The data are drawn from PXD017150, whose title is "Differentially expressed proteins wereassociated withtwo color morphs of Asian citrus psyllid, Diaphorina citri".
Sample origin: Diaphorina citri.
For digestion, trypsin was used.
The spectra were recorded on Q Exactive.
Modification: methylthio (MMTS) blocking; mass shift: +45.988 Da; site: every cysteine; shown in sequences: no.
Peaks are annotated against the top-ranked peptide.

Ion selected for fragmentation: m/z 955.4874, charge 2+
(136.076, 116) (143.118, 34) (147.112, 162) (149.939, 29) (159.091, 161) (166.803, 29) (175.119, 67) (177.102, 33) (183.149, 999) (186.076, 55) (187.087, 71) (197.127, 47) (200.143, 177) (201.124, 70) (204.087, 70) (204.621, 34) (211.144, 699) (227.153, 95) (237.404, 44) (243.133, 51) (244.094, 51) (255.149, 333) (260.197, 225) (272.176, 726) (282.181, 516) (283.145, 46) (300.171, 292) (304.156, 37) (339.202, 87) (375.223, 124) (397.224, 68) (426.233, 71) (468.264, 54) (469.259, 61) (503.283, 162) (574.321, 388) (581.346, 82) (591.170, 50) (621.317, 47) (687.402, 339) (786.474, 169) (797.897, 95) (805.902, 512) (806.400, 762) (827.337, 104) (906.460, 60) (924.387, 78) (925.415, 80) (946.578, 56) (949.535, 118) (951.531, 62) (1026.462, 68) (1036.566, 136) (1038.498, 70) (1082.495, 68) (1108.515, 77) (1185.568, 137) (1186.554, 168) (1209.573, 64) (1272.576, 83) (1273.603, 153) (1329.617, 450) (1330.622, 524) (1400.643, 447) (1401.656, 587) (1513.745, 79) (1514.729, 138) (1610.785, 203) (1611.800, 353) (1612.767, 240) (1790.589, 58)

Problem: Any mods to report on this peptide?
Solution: No modification to report.

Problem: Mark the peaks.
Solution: 136.076 [immonium Y], 147.112 [y1], 159.091 [immonium W], 260.197 [y2], 272.176 [a2], 282.181 [internal PLA], 300.171 [b2], 339.202 [internal PLAG], 375.223 [y3], 397.224 [b3], 426.233 [internal PLAGS], 503.283 [y4], 574.321 [y5], 581.346 [b5], 687.402 [y6], 786.474 [y7], 805.902 [y15 2+], 806.400 [y15 2+ isotope], 949.535 [y8], 1036.566 [y9], 1185.568 [y10], 1272.576 [y11], 1329.617 [y12], 1330.622 [y12 isotope], 1400.643 [y13], 1401.656 [y13 isotope], 1513.745 [y14], 1610.785 [y15], 1611.800 [y15 isotope]

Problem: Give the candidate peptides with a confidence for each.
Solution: WLPLAGSCSYVLAQDLK, 0.90